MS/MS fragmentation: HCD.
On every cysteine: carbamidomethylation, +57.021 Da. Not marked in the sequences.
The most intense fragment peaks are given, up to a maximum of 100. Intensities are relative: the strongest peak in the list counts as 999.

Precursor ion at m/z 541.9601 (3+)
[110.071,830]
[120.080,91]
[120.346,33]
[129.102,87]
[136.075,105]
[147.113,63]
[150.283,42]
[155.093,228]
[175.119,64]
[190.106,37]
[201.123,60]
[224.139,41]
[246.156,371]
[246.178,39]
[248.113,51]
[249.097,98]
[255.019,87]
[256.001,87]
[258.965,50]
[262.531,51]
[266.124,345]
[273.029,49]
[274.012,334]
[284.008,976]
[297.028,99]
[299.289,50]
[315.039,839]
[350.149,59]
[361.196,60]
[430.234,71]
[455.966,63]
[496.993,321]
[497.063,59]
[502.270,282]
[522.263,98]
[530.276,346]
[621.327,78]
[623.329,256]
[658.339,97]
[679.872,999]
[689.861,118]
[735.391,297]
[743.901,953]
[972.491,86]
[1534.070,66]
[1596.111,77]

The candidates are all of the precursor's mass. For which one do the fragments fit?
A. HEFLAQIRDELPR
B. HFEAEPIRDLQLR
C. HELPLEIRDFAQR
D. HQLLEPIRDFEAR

Option D, HQLLEPIRDFEAR. b and y ion matches: 2 for A, 2 for B, 2 for C and 11 for D.

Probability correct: 90%
Peak annotations: y1 = 175.119, y2 = 246.156, y4 = 522.263, y8^2+ = 502.270, y10^2+ = 623.329, y11^2+ = 679.872, y12^2+ = 743.901, b2 = 266.124, b3^2+ = 190.106, b5 = 621.327, b11^2+ = 689.861, y12-NH3^2+ = 735.391, b2-H2O = 248.113, b2-NH3 = 249.097, b3-H2O = 361.196, imm H = 110.071, imm F = 120.080